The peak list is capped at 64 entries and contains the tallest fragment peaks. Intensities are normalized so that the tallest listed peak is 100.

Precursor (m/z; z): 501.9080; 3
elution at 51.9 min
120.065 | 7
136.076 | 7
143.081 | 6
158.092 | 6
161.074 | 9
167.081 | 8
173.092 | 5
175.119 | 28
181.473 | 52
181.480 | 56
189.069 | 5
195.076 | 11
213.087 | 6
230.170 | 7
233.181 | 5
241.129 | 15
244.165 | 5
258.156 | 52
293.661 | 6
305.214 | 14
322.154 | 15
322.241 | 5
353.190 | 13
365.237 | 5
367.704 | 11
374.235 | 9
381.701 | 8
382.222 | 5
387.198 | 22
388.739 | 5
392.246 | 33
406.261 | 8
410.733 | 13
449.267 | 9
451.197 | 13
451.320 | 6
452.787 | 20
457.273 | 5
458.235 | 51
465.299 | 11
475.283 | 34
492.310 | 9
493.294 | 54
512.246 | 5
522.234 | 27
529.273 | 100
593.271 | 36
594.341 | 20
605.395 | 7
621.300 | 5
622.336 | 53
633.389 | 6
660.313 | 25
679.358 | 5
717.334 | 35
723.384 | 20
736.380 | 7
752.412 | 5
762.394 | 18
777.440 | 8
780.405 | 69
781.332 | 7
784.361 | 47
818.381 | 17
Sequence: (tmtpro)-STETGMAAEM(ox)R
Posterior probability: 99%
Chemical formula: C53[13C]7H103N15[15N]2O23S2
Calculated mass: 1502.7030 Da
Precursor error: -0.5 ppm
Intensity explained: 64%
Backbone bonds with an ion: 10 of 10
Measured neutral mass: 1502.702 Da
Order not fixed by the main ion series: none
Explained peaks: {"y5-64": 529.273, "b5": 780.405, "b2": 493.294, "b3": 622.336, "y2-64": 258.156, "y4-64": 458.235, "y5": 593.271, "y7-64": 717.334, "b2-18": 475.283, "b1": 392.246, "y1": 175.119, "y4": 522.234, "y6-64": 660.313, "y3-64": 387.198, "b4": 723.384, "a3": 594.341, "b5-18": 762.394, "y8-64": 818.381, "y2": 322.154, "tag ion": 305.214, "y3": 451.197, "a2": 465.299, "y7": 781.332, "y1-17": 158.092, "a5": 752.412}

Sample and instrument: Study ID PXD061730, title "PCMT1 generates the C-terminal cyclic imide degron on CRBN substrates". Organisms in this study: Homo sapiens and Mus musculus. Sample details: run type: fraction series; material: hippocampus; tmt channels: wild type and Crbn knockout mice (4 each); fraction: 10. The peptides come from proteins digested with trypsin. Precursors were fragmented using HCD; instrument: Orbitrap Eclipse.